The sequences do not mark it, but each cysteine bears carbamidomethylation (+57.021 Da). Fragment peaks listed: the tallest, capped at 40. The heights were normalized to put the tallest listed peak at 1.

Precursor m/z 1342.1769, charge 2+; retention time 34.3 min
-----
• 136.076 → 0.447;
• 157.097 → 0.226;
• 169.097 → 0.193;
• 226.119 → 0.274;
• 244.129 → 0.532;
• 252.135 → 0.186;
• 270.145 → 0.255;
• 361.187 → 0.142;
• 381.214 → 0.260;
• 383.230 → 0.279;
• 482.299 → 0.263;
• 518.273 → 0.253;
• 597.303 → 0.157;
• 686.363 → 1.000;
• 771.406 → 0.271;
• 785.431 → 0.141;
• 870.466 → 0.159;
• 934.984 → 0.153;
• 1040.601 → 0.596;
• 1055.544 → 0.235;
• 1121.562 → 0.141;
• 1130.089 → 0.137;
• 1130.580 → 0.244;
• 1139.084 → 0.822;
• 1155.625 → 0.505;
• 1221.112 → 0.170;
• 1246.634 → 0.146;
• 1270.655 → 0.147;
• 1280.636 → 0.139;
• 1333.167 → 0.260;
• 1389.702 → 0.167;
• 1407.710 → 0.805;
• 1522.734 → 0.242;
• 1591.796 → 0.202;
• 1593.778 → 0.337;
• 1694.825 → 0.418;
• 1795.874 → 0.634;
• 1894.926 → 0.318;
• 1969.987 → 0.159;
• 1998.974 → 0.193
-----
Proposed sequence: GVSYPATLVTTADHDDRVVPAHSFK
Conf.: 99%
Close rivals: none
PTMs: none
Formula: C119H183N33O38
Intensity explained: 85%
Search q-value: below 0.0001
Precursor neutral mass: 2682.339 Da
Order taken from the database: G1-V2, P5-L8, R17-V18, P20-A21, S23-K25
Matched peaks: 136.076 imm. Y, 157.097 b2, 169.097 int(PA), 226.119 b3-H2O, 244.129 b3, 252.135 int(PAT-H2O), 270.145 int(PAT), 381.214 y3, 383.230 int(PATL), 482.299 int(PATLV), 518.273 y4, 686.363 y6, 771.406 b8-H2O, 785.431 y7, 870.466 b9-H2O, 1040.601 y9, 1130.089 y21-H2O++, 1130.580 y21-NH3++, 1139.084 y21++, 1155.625 y10, 1270.655 y11, 1333.167 precursor-H2O++, 1389.702 y12-H2O, 1407.710 y12, 1522.734 y13, 1593.778 y14, 1694.825 y15, 1795.874 y16, 1894.926 y17

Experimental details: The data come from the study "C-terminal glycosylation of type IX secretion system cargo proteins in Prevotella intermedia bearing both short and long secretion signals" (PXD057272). Sample from Prevotella intermedia ATCC 25611 = DSM 20706. The peptides come from proteins digested with trypsin. The data come from Orbitrap Fusion Lumos.